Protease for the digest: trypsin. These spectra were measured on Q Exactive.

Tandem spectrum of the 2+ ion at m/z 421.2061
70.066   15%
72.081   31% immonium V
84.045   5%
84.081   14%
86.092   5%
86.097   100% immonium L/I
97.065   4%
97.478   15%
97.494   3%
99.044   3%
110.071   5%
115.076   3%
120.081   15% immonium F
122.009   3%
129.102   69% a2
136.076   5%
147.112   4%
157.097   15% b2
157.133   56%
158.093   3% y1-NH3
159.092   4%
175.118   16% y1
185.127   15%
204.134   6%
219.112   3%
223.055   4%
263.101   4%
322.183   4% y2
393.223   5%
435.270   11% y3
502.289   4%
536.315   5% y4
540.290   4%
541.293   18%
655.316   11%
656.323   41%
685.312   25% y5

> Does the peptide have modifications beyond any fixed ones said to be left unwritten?
Yes, it has methylthio (MMTS) blocking on C3.

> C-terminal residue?
R, arginine.

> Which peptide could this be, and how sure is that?
GVC[+45.9877]TIFR (confident)

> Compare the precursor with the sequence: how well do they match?
Since the calculated m/z is 421.2066, the error works out to -1.1 ppm.

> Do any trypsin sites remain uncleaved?
It has none.

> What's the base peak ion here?
What appears at m/z 86.097 is immonium L/I, namely the immonium ion of leucine or isoleucine.

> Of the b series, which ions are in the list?
b2.